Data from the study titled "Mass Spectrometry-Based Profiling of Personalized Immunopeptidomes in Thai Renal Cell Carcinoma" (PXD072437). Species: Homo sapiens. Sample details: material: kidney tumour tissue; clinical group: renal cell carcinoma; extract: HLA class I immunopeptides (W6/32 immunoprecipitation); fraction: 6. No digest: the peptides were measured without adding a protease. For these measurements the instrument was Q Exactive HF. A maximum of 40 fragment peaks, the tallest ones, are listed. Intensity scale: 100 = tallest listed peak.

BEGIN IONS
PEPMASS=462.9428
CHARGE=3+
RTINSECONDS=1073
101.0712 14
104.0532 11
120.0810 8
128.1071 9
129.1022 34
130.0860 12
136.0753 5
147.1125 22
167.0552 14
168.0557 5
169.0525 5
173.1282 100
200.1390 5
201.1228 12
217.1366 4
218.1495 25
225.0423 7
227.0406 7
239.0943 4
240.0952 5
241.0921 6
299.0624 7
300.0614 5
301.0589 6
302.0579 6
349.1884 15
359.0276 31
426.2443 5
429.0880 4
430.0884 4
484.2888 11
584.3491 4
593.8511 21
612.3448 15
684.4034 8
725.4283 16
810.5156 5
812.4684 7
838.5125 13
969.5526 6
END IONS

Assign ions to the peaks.
147.1125	y1
218.1495	y2
349.1884	y3
593.8511	y10++
201.1228	b2
684.4034	b6
812.4684	b7
129.1022	y1-H2O
130.0860	y1-NH3
200.1390	y2-H2O
612.3448	b11-NH3++
173.1282	a2
484.2888	internal-LRVD
101.0712	imm. Q
104.0532	imm. M

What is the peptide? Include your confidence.
TVLRVDQIIMAK (very strong)

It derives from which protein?
T-complex protein 1 subunit theta (CCT8, P50990), residues 517 to 528.

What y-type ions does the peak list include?
y1, y2, y3 and y10.

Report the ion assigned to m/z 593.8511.
m/z 593.8511: y10++, the last 10 residues (LRVDQIIMAK), charge 2+.

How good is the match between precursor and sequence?
The calculated m/z equals 462.9428; accordingly, the error equals +0.1 ppm.